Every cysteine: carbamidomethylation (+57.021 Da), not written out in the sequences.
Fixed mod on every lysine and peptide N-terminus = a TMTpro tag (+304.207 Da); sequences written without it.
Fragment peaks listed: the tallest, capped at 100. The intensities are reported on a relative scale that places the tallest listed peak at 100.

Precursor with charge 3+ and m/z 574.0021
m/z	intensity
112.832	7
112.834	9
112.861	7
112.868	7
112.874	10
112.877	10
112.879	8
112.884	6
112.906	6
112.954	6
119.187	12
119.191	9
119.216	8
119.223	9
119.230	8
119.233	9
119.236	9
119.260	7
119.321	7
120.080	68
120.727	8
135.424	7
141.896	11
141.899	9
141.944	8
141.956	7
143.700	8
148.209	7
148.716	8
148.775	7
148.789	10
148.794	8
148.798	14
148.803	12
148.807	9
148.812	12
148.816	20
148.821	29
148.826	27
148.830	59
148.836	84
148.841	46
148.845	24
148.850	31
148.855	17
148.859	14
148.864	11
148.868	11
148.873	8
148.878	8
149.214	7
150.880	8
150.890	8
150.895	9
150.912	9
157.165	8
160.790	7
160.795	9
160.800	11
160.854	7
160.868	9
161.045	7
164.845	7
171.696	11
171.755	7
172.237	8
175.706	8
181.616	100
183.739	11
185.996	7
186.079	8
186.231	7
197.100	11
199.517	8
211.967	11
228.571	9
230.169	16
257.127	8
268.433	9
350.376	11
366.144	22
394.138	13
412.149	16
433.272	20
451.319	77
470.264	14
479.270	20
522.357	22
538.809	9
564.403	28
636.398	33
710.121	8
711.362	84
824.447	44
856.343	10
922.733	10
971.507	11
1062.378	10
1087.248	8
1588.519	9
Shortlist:
  GAYDIFLNAK (99%)
Mods: only the fixed ones; Elemental formula: C68[13C]14H128N14[15N]4O21; Bonds covered: 7 of 9; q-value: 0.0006; From protein: Leucine-rich PPR motif-containing protein, mitochondrial (LRPPRC, P42704); Protein positions: 1050-1059; Organism: Homo sapiens; Stretches of unproven order: G1-A2, Y3-D4
Identified fragments: F immonium 120.080 | b2 433.272 | y1 451.319 | y2 522.357 | y3 636.398 | b4 711.362 | b5 824.447 | b6 971.507

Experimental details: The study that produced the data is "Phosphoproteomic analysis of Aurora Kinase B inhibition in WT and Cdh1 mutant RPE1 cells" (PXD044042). The biological material was derived from Homo sapiens. Experimental condition: strain: RPE1; material: cells; tmt mix: wild type and Cdh1 mutant, barasertib and untreated. Digest: trypsin. Spectra were recorded on Orbitrap Eclipse using HCD fragmentation.